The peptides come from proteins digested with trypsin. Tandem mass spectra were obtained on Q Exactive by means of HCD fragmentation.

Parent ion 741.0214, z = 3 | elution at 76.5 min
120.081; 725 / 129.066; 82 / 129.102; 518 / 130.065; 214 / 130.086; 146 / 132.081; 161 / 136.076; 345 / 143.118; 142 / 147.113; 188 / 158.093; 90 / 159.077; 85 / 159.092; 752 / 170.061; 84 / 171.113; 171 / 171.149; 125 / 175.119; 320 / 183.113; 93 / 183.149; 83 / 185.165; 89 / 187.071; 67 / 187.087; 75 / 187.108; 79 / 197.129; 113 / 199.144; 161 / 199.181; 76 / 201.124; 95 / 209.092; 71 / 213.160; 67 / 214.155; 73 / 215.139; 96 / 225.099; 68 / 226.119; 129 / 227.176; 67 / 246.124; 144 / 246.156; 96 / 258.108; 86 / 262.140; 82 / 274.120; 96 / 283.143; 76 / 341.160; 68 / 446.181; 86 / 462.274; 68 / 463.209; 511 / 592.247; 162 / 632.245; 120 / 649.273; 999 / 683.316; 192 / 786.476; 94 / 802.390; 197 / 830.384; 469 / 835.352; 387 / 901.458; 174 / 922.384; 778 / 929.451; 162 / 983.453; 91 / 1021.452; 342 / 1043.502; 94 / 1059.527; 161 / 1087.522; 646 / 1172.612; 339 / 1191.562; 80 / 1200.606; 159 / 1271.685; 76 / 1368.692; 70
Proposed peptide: FRDTYFVTGIVSWGEGC[+57.0215]AR
Confidence: 0.99
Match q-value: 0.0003
Measured neutral mass: 2220.042 Da
Order not shown by the fragments: F1-Y5, G16-C17
Peaks accounted for: 649.273 = y6; 922.384 = y8; 159.092 = imm W; 120.081 = imm F; 1087.522 = b9; 463.209 = y4; 830.384 = b6; 835.352 = y7; 136.076 = imm Y; 1021.452 = y9; 1172.612 = a10; 175.119 = y1; 802.390 = a6; 683.316 = b5; 901.458 = a7; 171.113 = internal GI; 929.451 = b7; 592.247 = y5; 1059.527 = a9; 1200.606 = b10; 246.124 = internal SW-28; 143.118 = internal GI-28; 632.245 = y6-17; 274.120 = internal SW; 246.156 = y2; 201.124 = internal VT; 183.113 = internal VT-18; 158.093 = y1-17; 185.165 = internal IV-28; 446.181 = y4-17; 159.077 = internal TG; 1191.562 = y11; 187.108 = internal VS; 1368.692 = b12-18; 187.071 = internal GE; 213.160 = internal IV